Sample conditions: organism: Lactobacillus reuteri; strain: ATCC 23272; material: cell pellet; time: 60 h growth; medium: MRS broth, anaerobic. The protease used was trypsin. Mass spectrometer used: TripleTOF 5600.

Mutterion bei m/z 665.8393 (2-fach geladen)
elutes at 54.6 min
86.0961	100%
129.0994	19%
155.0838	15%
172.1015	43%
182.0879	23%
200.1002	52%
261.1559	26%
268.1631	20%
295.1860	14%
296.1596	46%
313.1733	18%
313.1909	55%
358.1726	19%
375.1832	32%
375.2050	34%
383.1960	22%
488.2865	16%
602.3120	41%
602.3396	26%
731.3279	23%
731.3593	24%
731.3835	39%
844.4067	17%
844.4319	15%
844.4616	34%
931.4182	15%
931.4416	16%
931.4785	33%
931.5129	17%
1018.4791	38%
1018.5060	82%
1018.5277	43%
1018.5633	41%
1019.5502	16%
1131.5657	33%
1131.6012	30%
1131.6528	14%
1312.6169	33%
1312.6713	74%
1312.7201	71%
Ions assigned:
  261.16 y2
  375.21 y3
  488.29 y4
  602.31 y5
  731.36 y6
  844.46 y7
  931.48 y8
  1018.51 y9
  1131.60 y10
  200.10 b2
  313.19 b3
  129.10 y1-H2O
  358.17 y3-NH3
  182.09 b2-H2O
  295.19 b3-H2O
  296.16 b3-NH3
  383.20 b4-NH3
  172.10 a2
  86.10 Imm-L/I
Peptide matches: {"QAISSLENINNK": "firm, 99%"}
Formula: C55H95N17O21
Calculated monoisotopic mass: 1329.6888 Da
Explained intensity: 54%
Backbone bonds with an ion: 9 of 11
Source protein: dextransucrase (Lreu_1346, A5VL73)
Species: Limosilactobacillus reuteri
Neutral mass: 1329.664 Da
Residues the ladder does not order: Q1-A2, N11-K12